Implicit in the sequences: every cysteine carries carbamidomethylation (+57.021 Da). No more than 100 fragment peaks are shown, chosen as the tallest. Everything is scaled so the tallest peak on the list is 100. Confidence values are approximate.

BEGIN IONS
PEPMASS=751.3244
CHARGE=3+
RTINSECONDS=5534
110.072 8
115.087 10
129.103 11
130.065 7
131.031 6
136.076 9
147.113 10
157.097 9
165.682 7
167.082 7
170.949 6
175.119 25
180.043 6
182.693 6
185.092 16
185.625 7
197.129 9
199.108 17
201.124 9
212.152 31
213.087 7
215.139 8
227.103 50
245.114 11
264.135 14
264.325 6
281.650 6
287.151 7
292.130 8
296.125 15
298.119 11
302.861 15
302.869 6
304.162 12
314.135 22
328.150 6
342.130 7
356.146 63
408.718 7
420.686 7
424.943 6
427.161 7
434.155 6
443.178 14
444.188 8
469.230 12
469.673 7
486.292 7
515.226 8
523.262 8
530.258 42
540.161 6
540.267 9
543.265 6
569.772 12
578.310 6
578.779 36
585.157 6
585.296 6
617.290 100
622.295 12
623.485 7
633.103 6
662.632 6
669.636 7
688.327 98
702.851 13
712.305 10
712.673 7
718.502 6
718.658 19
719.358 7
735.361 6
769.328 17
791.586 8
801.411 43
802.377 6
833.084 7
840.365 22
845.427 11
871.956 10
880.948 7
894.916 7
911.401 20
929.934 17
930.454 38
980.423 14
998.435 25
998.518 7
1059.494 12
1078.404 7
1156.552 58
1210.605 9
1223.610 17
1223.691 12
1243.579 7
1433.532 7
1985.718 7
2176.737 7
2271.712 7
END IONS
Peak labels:
mz,ion
175.119,y_1
304.162,y_2
530.258,y_4
617.290,y_5
688.327,y_6
801.411,y_7
930.454,y_8
1059.494,y_9
1156.552,y_10
578.779,y_10^2
1243.579,y_11
622.295,y_11^2
444.188,b_3
515.226,b_4
569.772,y_10-H2O^2
298.119,b_2-NH3
427.161,b_3-NH3
712.305,b_7-H3PO4
769.328,b_8-H3PO4
840.365,b_9-H3PO4
911.401,b_10-H3PO4
998.435,b_11-H3PO4
1078.404,b_11-H2O
1433.532,b_14-H2O
287.151,a_2
718.658,parent-H3PO4^3
157.097,SP-CO internal
167.082,SP-H2O internal
185.092,SP internal
199.108,PE-CO internal
227.103,PE internal
296.125,SPE-H2O internal
314.135,SPE internal
356.146,PEE internal
443.178,SPEE internal
469.230,PEEL internal
540.267,PEELA internal
Potential peptides:
1. QWEAGS(ph)AGAASPEELASPEER, 99%
Calculated mass: 2250.9430 Da
Precursor mass error: +3.7 ppm
Cleavages seen: 12 of 20
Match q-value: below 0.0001
Source protein: Kelch repeat and BTB domain-containing protein 11 (KBTBD11, O94819)
Protein positions: 77-97
Protein's organism: Homo sapiens
Neutral mass: 2250.951 Da
Order not shown by the fragments: Q1-E3, G5-A10, P18-E19

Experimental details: Sampled organism(s): Homo sapiens. Sample conditions: material: brain tissue, entorhinal cortex; clinical group: Alzheimer's disease (Braak stage III-IV); extract: Fe(III)-IMAC phosphopeptide enrichment. The proteins underwent trypsin digestion. The mass spectrometer used was Q Exactive HF, with HCD as the fragmentation method.